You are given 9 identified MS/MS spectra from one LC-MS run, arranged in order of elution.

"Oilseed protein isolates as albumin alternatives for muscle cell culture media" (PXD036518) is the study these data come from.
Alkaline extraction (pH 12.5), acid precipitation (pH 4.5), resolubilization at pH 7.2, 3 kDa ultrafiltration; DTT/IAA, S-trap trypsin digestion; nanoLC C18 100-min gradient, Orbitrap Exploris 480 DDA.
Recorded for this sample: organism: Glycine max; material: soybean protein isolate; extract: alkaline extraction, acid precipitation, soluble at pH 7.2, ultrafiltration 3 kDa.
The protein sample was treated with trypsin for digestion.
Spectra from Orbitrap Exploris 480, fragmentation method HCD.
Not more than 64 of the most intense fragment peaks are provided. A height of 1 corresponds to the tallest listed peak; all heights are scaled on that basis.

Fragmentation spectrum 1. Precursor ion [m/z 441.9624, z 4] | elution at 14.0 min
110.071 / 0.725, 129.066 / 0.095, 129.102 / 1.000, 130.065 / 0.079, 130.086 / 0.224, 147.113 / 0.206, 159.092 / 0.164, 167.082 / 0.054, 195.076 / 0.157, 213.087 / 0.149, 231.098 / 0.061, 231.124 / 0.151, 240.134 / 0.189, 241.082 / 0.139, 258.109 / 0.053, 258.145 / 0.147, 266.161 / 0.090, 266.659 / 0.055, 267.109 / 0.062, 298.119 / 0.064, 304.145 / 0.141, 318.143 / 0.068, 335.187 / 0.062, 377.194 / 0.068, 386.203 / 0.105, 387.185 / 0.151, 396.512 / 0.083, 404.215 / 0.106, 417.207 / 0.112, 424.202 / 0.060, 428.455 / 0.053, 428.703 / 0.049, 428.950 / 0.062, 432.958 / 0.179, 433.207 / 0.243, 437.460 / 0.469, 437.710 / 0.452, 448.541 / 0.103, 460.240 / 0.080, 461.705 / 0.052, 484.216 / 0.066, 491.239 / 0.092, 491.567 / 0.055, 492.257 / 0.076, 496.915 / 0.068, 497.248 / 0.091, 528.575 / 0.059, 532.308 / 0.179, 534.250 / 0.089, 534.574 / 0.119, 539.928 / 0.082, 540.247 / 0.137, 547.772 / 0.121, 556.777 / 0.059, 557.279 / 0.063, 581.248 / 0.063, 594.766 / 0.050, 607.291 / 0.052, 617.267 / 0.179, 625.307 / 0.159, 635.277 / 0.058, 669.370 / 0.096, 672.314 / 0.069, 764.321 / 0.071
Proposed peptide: EEEKHEWQHKQEK (confident, 99%)
Annotation:
H immonium	110.071
y1-H2O	129.102
y1-NH3	130.086
y1	147.113
W immonium	159.092
a2	231.098
b2-H2O	241.082
int QE	258.109
y2-H2O	258.145
int KH	266.161
y4(2+)	266.659
int HE	267.109
b5-H2O(2+)	318.143
y5(2+)	335.187
y3-H2O	386.203
y3-NH3	387.185
y3	404.215
y9(3+)	417.207
precursor-H2O(4+)	437.460
precursor-NH3(4+)	437.710
y7(2+)	492.257
y4	532.308
b12(3+)	540.247
y8-H2O(2+)	547.772
y8(2+)	556.777
y8(2+)+i	557.279
int HEWQ	581.248
b9(2+)	617.267
y9(2+)	625.307
b5-H2O	635.277
y5	669.370
b10-H2O(2+)	672.314
b6-H2O	764.321

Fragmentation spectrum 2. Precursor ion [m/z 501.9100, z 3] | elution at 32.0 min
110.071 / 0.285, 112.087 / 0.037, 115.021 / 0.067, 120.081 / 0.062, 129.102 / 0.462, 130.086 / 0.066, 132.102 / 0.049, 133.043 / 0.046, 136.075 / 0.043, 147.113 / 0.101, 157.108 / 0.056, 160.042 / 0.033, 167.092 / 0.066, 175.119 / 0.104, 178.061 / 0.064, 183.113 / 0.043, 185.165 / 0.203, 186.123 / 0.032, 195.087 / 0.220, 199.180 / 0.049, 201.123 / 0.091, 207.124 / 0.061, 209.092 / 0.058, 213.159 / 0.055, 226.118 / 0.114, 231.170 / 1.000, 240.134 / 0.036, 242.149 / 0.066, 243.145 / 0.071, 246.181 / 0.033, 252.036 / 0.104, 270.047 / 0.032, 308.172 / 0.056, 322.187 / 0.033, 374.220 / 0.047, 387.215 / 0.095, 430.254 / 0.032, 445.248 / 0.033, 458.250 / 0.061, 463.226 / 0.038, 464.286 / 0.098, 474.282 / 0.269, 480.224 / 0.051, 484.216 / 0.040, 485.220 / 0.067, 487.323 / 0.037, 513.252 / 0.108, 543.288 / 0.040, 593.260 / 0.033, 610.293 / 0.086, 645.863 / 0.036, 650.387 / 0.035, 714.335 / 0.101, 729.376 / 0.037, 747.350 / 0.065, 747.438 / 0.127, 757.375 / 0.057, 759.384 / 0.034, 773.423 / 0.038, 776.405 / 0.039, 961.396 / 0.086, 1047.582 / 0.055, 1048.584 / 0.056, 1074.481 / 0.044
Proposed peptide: RQNNPFHFSSNR (fairly confident, 90%)
Annotation:
H immonium	110.071
R-NH3 immonium	112.087
F immonium	120.081
y1-H2O	157.108
y1	175.119
y4	463.226
b4	513.252
y5	610.293
a6	729.376
y6	747.350
b6	757.375

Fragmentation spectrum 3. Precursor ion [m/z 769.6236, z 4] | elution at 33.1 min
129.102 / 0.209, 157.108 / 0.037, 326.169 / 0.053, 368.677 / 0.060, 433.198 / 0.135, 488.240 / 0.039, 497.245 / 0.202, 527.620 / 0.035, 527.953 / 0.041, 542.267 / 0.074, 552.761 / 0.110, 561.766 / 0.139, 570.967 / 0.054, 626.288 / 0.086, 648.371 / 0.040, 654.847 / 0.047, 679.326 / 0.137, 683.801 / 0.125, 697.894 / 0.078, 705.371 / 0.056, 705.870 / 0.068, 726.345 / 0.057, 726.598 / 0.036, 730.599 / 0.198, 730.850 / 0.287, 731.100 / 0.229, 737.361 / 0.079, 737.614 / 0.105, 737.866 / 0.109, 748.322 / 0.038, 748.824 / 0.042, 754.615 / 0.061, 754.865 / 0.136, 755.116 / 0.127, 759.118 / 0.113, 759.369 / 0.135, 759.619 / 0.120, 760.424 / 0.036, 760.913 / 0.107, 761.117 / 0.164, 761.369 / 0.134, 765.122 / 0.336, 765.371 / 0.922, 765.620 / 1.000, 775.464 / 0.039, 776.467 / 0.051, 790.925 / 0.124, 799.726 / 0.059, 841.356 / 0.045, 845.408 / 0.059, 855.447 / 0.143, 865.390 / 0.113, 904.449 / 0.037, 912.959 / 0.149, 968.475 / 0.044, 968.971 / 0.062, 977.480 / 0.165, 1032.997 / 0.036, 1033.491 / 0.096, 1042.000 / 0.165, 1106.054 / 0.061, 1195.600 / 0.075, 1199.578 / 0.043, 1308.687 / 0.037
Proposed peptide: ERQQHGEKEEDEGEQPRPFPFPRPR (fairly confident, 90%)
Annotation:
y1-H2O	157.108
b6(2+)	368.677
b7(2+)	433.198
b8-H2O(2+)	488.240
b8(2+)	497.245
y13(3+)	527.620
y13(3+)+i	527.953
b4	542.267
b9-H2O(2+)	552.761
b9(2+)	561.766
b10(2+)	626.288
b5	679.326
b11(2+)	683.801
y11(2+)	697.894
y24(4+)	737.361
y24(4+)+i	737.614
y24(4+)+2i	737.866
b12(2+)	748.322
b12(2+)+i	748.824
precursor-H2O(4+)	765.122
precursor-NH3(4+)	765.371
precursor-NH3(4+)+i	765.620
y13(2+)	790.925
y20(3+)	799.726
b14(2+)	841.356
y21(3+)	845.408
y14(2+)	855.447
b7	865.390
y15-NH3(2+)	904.449
y15(2+)	912.959
y16-H2O(2+)	968.475
y16-NH3(2+)	968.971
y16(2+)	977.480
y17-H2O(2+)	1032.997
y17-NH3(2+)	1033.491
y17(2+)	1042.000
y18(2+)	1106.054

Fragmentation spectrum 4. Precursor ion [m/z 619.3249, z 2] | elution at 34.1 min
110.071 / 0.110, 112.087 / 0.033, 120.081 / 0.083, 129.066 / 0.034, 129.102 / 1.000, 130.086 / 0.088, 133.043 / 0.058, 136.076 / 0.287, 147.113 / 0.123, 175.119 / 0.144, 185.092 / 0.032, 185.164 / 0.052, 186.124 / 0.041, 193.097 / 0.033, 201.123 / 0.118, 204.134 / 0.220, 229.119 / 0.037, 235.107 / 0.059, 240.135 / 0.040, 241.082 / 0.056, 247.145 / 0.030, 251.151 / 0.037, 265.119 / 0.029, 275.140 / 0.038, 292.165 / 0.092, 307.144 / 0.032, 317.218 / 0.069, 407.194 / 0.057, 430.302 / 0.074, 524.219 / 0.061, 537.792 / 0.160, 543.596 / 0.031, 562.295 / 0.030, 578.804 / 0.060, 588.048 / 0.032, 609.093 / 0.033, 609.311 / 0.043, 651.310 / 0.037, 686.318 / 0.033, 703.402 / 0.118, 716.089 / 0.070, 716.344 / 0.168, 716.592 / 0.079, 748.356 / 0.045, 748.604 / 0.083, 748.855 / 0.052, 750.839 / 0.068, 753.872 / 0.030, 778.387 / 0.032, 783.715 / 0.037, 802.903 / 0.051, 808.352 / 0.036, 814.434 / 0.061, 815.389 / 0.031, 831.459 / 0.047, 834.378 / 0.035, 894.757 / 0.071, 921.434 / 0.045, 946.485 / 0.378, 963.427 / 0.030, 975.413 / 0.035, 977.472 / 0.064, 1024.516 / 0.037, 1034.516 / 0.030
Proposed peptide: YKDQGTDLLGK (confident, 99%)
Annotation:
y1-H2O	129.102
y1-NH3	130.086
Y immonium	136.076
y1	147.113
y2-H2O	186.124
y2	204.134
b2-NH3	275.140
b2	292.165
y3	317.218
b3	407.194
y4	430.302
y10(2+)	537.792
y7	703.402
b7	808.352
y8-NH3	814.434
y8	831.459
b8	921.434
y9	946.485
b9	1034.516

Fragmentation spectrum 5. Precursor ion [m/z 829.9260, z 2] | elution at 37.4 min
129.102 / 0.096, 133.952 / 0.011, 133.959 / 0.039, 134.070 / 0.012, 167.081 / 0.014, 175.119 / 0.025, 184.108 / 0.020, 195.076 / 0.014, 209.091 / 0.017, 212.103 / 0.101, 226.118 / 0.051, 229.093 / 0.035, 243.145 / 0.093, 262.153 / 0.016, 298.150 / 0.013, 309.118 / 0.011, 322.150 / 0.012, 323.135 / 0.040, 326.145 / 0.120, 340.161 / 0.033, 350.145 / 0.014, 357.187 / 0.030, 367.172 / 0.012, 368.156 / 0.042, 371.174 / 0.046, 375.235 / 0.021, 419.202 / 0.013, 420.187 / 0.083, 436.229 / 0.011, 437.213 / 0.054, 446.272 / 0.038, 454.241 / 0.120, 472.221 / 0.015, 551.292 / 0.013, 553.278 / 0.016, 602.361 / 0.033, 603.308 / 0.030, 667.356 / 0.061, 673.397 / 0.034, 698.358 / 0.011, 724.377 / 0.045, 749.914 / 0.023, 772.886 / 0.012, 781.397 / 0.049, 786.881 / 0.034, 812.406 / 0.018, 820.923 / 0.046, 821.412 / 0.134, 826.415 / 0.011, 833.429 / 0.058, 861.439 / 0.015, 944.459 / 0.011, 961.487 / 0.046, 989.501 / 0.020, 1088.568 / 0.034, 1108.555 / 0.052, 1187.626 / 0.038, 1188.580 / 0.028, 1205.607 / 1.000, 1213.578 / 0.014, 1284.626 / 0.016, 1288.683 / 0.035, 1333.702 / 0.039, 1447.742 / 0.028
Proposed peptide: C(cam)PLTVVQSRNELDK (fairly confident, 90%)
Annotation:
y1-H2O	129.102
b3	371.174
b4	472.221
b5-H2O	553.278
y13(2+)	749.914
b7-NH3	781.397
precursor-H2O(2+)	820.923
precursor-NH3(2+)	821.412
y7	861.439
y8	989.501
y9	1088.568
y10	1187.626
b11	1284.626
y11	1288.683

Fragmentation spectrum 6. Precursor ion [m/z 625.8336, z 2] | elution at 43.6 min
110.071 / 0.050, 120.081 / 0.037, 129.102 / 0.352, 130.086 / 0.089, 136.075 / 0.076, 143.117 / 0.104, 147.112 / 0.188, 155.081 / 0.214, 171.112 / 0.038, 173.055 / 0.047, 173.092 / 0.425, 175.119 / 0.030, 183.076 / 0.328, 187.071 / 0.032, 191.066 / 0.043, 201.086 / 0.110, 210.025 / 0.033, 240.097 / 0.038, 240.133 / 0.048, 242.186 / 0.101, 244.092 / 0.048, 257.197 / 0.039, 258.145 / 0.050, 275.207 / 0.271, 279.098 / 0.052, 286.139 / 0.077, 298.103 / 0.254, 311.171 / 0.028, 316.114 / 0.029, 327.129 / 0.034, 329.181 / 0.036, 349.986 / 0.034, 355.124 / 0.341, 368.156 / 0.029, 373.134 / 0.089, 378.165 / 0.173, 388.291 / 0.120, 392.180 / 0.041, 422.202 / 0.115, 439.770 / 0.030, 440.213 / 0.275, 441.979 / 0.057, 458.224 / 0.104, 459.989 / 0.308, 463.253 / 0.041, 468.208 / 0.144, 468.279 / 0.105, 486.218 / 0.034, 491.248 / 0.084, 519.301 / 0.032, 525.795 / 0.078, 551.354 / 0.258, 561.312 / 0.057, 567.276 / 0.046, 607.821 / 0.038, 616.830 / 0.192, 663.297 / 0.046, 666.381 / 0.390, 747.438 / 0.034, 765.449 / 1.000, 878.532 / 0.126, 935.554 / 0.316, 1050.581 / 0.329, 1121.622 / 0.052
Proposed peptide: EADGIVDYLKK (confident, 99%)
Annotation:
y1-H2O	129.102
y1-NH3	130.086
Y immonium	136.075
int GI-CO	143.117
y1	147.112
int GI	171.112
int DG	173.055
a2	173.092
b2-H2O	183.076
int AD	187.071
b2	201.086
int LK	242.186
int ADG	244.092
y2-H2O	257.197
y2	275.207
int DY	279.098
int DGI	286.139
b3-H2O	298.103
b3	316.114
b4-H2O	355.124
b4	373.134
int VDY	378.165
y3	388.291
int DYL	392.180
y7(2+)	439.770
a5	458.224
b5-H2O	468.208
y8(2+)	468.279
b5	486.218
int IVDY	491.248
y9(2+)	525.795
y4	551.354
y10(2+)	561.312
b6-H2O	567.276
precursor-H2O(2+)	616.830
y5	666.381
y6-H2O	747.438
y6	765.449
y7	878.532
y8	935.554
y9	1050.581
y10	1121.622

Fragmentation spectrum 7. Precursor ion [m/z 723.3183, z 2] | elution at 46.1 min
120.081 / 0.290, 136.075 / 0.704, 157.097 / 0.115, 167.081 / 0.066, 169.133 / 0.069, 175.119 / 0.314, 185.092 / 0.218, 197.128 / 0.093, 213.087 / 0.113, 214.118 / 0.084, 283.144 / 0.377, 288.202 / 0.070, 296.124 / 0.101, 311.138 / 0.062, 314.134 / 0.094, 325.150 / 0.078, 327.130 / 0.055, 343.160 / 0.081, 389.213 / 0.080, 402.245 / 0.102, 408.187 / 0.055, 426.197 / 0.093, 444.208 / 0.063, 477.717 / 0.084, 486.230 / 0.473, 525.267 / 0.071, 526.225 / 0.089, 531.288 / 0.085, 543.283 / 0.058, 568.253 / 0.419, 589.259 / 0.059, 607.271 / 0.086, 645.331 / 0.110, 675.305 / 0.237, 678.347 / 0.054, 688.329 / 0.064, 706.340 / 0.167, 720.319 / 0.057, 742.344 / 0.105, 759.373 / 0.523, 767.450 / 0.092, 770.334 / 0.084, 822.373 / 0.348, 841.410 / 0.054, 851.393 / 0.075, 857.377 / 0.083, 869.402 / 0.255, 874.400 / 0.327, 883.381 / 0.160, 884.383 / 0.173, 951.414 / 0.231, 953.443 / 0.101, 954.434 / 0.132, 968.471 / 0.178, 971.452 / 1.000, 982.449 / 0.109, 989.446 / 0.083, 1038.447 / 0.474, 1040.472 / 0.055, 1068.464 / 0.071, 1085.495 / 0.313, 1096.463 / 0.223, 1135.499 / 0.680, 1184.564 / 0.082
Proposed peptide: FYPSEFGNDVDR (confident, 99%)
Annotation:
F immonium	120.081
Y immonium	136.075
int PS-CO	157.097
int PS-H2O	167.081
y1	175.119
int PS	185.092
a2	283.144
int PSE-H2O	296.124
b2	311.138
int PSE	314.134
y3	389.213
b3	408.187
y4-H2O	486.230
y10(2+)	568.253
y6	675.305
y7	822.373
y8	951.414
y9	1038.447
y10	1135.499

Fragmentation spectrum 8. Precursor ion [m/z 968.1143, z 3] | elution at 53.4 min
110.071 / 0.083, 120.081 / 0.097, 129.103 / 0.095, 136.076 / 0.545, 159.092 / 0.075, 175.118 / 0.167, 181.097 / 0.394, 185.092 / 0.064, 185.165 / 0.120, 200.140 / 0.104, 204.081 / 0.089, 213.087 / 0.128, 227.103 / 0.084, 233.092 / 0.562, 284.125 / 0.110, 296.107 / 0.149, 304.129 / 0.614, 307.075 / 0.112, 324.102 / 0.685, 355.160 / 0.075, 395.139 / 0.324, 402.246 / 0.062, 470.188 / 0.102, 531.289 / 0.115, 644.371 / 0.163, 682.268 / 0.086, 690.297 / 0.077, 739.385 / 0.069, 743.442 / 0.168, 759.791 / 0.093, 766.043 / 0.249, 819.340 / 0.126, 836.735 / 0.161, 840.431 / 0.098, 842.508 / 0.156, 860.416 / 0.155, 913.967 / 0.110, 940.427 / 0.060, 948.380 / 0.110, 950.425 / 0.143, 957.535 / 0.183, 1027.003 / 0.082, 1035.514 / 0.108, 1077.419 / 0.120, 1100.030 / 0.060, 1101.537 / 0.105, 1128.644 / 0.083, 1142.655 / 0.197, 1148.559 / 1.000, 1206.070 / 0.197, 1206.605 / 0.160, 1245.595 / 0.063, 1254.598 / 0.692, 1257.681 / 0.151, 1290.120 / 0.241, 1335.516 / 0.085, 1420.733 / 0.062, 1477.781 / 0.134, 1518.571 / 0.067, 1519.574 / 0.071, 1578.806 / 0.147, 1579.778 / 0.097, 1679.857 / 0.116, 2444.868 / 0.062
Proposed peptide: YC(cam)APDPEQDFTTGYDGKDVVIENLR (confident, 99%)
Annotation:
F immonium	120.081
Y immonium	136.076
y1	175.118
int PD-CO	185.092
int PD	213.087
int PE	227.103
int APD	284.125
a2	296.107
b2	324.102
int PEQ	355.160
b3	395.139
y3	402.246
int DPEQ	470.188
y4	531.289
y5	644.371
int PDPEQD	682.268
y13(2+)	739.385
y6	743.442
y22(3+)	836.735
y15(2+)	840.431
y7	842.508
y23(3+)	860.416
y16(2+)	913.967
y8	957.535
y18-NH3(2+)	1027.003
y18(2+)	1035.514
y19(2+)	1100.030
y10	1142.655
y20(2+)	1148.559
y21(2+)	1206.070
y22-H2O(2+)	1245.595
y22(2+)	1254.598
y11	1257.681
y23(2+)	1290.120
y12	1420.733
y14	1578.806
y15	1679.857

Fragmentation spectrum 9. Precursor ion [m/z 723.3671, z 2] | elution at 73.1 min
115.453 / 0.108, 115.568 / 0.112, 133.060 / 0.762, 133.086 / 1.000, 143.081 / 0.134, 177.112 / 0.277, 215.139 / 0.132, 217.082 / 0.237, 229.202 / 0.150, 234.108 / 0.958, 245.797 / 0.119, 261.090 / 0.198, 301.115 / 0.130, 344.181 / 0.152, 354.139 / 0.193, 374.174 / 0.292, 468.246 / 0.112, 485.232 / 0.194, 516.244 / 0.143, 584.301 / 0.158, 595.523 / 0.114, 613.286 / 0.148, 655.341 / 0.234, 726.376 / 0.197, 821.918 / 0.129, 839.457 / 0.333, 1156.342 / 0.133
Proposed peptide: AAGGDIVAAIMELTN (confident, 99%)
Annotation:
y1	133.060
b2	143.081
int LT	215.139
y2-NH3	217.082
y2	234.108
int ME	261.090
int AGGD	301.115
int ELT	344.181
b5-H2O	354.139
int IME	374.174
b6	485.232
b7	584.301
b8	655.341
b9	726.376
b10	839.457